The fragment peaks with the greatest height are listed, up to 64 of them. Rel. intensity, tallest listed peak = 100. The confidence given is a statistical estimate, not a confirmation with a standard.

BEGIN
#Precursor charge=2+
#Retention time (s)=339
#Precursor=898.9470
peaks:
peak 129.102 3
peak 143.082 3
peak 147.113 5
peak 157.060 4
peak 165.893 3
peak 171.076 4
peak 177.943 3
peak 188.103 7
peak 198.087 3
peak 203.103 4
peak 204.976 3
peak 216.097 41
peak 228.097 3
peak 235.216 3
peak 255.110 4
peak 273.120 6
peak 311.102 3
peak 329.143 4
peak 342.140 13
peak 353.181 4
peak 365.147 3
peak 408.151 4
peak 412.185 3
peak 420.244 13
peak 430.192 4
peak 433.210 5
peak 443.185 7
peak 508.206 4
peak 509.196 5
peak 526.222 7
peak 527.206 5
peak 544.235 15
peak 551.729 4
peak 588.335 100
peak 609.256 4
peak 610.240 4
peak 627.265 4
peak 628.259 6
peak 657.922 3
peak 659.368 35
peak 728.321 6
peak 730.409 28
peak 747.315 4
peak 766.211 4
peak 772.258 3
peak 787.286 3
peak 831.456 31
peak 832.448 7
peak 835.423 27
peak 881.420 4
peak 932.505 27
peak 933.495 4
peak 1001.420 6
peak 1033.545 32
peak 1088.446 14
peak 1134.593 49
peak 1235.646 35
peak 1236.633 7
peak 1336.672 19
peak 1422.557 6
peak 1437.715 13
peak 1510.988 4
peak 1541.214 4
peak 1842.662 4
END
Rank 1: NTGSTTTTTTTAAPATTAK (99%)
Modified residues: none; Molecular formula: C72H125N21O32; Error: -0.3 ppm; Bonds covered: 14 of 18; Protein: Ankyrin repeat, PH and SEC7 domain containing protein secG (secG, Q54KA7); Order not shown by the fragments: N1-T2, P14-A15, T16-A18
Ions assigned: y1 at 147.113 | y4 at 420.244 | y6 at 588.335 | y7 at 659.368 | y8 at 730.409 | y9 at 831.456 | y10 at 932.505 | y11 at 1033.545 | y12 at 1134.593 | y13 at 1235.646 | y14 at 1336.672 | y15 at 1437.715 | b2 at 216.097 | b3 at 273.120 | y1-H2O at 129.102 | b2-H2O at 198.087 | b3-H2O at 255.110 | b4-H2O at 342.140 | b5-H2O at 443.185 | b6-H2O at 544.235 | b8-NH3 at 747.315 | a2 at 188.103 | internal-AA at 143.082 | internal-TT at 203.103

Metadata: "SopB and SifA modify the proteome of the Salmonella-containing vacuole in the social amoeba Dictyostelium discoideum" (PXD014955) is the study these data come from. The study covers Dictyostelium discoideum and Salmonella enterica subsp. enterica serovar Typhimurium str. 14028S. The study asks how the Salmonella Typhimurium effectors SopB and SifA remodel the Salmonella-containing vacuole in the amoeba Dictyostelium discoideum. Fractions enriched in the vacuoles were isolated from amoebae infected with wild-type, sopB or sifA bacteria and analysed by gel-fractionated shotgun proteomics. Protease: trypsin. Instrument = Q Exactive; fragmentation = HCD.